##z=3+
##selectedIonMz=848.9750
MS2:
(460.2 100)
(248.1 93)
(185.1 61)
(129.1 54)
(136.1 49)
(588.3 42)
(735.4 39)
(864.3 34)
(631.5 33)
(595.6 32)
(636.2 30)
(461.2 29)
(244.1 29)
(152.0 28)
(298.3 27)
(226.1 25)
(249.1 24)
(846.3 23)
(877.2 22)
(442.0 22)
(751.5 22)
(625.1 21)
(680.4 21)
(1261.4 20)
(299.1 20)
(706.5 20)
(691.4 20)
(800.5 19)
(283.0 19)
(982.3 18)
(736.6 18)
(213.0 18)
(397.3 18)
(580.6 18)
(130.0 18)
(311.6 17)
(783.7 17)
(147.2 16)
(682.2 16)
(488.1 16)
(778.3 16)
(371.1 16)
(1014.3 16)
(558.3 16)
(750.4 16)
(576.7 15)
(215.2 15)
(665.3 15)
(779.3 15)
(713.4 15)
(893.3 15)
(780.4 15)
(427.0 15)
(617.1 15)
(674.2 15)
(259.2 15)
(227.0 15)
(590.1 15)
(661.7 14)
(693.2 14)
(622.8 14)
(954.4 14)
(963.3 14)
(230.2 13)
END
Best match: VIS[Phospho]DS[Phospho]ES[Phospho]DIGGS[Phospho]DVEFKPDTK
Chance of being right: 99%
PTMs: phosphorylation on S3, phosphorylation on S5, phosphorylation on S7 and phosphorylation on S12; Error: -0.2 ppm; Backbone bonds with an ion: 8 of 20; Protein match: DNA mismatch repair protein Msh6 (Msh6, P54276); Position in protein: 250-270; Protein's organism: Mus musculus; Measured neutral mass: 2543.903 Da
Fragment assignments:
460.2  y4
248.1  y2
185.1  a2
129.1  y1-H2O
588.3  y5
735.4  y6
864.3  y7
631.5  y12-H3PO4^2
461.2  y4 M+1
680.4  y12^2
736.6  y6 M+1
213.0  b2
397.3  b4-H3PO4
147.2  y1
893.3  y16-H3PO4^2
693.2  b6-H3PO4

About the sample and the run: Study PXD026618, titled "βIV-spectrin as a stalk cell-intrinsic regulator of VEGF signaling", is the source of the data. The sample material stems from Mus musculus. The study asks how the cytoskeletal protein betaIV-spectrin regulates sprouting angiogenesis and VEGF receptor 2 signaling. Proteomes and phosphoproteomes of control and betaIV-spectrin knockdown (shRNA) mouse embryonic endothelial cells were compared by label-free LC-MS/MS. The sample: material: endothelial cells; extract: phosphopeptide enrichment, TiO2. Instrument: Orbitrap Fusion Lumos. Low-resolution MS/MS; allow 0.5 m/z on fragment masses.